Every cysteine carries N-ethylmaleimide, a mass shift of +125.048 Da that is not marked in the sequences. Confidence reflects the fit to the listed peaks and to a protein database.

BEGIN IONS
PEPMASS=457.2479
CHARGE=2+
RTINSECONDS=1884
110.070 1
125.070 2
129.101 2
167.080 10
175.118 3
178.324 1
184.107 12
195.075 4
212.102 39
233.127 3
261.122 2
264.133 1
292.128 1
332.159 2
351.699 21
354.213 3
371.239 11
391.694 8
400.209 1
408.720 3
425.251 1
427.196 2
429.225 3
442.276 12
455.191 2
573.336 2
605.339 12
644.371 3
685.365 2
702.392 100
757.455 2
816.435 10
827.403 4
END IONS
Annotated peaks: 175.118 (y1), 371.239 (y3), 442.276 (y4), 605.339 (y5), 702.392 (y6), 351.699 (y6++), 816.435 (y7), 408.720 (y7++), 212.102 (b2), 354.213 (y3-NH3), 425.251 (y4-NH3), 685.365 (y6-NH3), 400.209 (y7-NH3++), 195.075 (b2-NH3), 292.128 (b3-NH3), 455.191 (b4-NH3), 184.107 (a2), 233.127 (internal PY-CO), 261.122 (internal PY), 332.159 (internal PYA)
Leading candidate: PNPYAPVR (99%)
Modified residues: none | Formula: C42H64N12O11 | Theoretical neutral mass: 912.4818 Da | Error: -0.6 ppm | Matched intensity: 85% | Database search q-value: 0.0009 | Termini: one end was not made by the enzyme | Stretches of unproven order: P6-V7

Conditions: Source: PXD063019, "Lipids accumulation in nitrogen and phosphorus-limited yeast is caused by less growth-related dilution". Organisms in this study: Yarrowia lipolytica and Rhodotorula toruloides. Recorded for this sample: strain: IFO0880; material: cells; method: label-free data-dependent acquisition, Orbitrap Fusion Lumos. Digestion: trypsin. Fragmentation type: HCD.